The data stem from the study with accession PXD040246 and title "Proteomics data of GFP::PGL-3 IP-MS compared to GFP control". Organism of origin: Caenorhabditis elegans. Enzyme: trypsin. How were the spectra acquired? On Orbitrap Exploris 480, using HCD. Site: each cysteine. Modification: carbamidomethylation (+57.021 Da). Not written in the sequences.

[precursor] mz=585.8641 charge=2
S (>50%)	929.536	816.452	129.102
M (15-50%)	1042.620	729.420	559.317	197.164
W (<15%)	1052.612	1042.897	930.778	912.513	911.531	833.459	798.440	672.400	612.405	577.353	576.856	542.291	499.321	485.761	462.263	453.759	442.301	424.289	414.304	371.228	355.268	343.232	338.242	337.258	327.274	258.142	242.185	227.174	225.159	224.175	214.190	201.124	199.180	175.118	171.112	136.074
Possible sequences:
  KILSGIPTSVR (prob. 99%)
PTMs: none | Share of listed intensity explained: 73% | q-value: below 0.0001 | Source protein: Guanyl-specific ribonuclease pgl-1 (pgl-1, Q9TZQ3) | Observed mass: 1169.714 Da
Fragment annotation:
171.112	int(GI)
175.118	y1
199.180	int(IL-CO)
201.124	int(LS)
214.190	a2
224.175	b2-H2O
225.159	b2-NH3
227.174	int(IL)
242.185	b2
258.142	int(LSG)
327.274	a3
337.258	b3-H2O
338.242	b3-NH3
355.268	b3
371.228	int(ILSG)
414.304	a4
424.289	b4-H2O
442.301	b4
462.263	y4
499.321	b5
542.291	y5-NH3
559.317	y5
576.856	parent-H2O^2
577.353	parent-NH3^2
612.405	b6
672.400	y6
729.420	y7
798.440	y8-H2O
816.452	y8
911.531	y9-H2O
912.513	y9-NH3
929.536	y9
1042.620	y10